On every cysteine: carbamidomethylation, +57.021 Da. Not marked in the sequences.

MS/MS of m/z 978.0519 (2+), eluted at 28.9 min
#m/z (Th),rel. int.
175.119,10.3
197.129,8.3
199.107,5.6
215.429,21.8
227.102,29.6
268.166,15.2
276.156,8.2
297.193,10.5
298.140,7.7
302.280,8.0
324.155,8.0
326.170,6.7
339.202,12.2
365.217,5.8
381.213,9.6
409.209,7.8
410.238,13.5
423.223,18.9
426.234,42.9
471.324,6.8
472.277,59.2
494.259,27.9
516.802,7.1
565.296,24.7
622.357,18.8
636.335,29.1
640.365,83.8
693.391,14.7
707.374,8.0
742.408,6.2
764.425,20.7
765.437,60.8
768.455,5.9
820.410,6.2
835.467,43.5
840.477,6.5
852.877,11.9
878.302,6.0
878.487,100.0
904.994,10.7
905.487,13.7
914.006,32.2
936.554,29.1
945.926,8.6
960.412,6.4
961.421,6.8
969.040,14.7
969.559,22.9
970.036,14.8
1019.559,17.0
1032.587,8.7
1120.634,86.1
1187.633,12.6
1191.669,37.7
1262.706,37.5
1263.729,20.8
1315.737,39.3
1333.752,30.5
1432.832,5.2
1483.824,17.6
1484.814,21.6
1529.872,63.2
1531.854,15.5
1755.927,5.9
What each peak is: 276.156 y2, 472.277 y4, 640.365 y6, 768.455 y7, 936.554 y9, 1120.634 y11, 1191.669 y12, 1262.706 y13, 1333.752 y14, 1432.832 y15, 1529.872 y16, 765.437 y16++, 878.487 y18++, 914.006 y19++, 297.193 b3, 426.234 b4, 622.357 b6, 693.391 b7, 764.425 b8, 835.467 b9, 1019.559 b11, 1187.633 b13, 1315.737 b14, 1483.824 b16, 742.408 b16++, 840.477 b18++, 904.994 b19++, 905.487 y19-NH3++, 409.209 b4-NH3, 969.040 prec-H2O++, 197.129 PV internal, 199.107 PE-CO internal, 227.102 PE internal, 268.166 PVA internal, 298.140 APE internal, 324.155 PEP internal, 326.170 EPV internal, 339.202 PVAA internal, 365.217 PAPV internal, 410.238 PVAAA internal, 423.223 PEPV internal, 494.259 PEPVA internal, 565.296 PEPVAA internal
Best candidate: KAPEPVAAAP(ox)APAKPAPVEK (0.75)

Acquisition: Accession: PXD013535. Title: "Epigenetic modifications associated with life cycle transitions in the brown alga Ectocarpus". The sample was sourced from Ectocarpus siliculosus. Sample details: strain: Ec32; material: histones from isolated nuclei; extract: acid-extracted histones, SDS-PAGE gel band, protease digest. Proteolytic enzyme: trypsin. Precursors were fragmented using HCD; instrument: Q Exactive HF-X.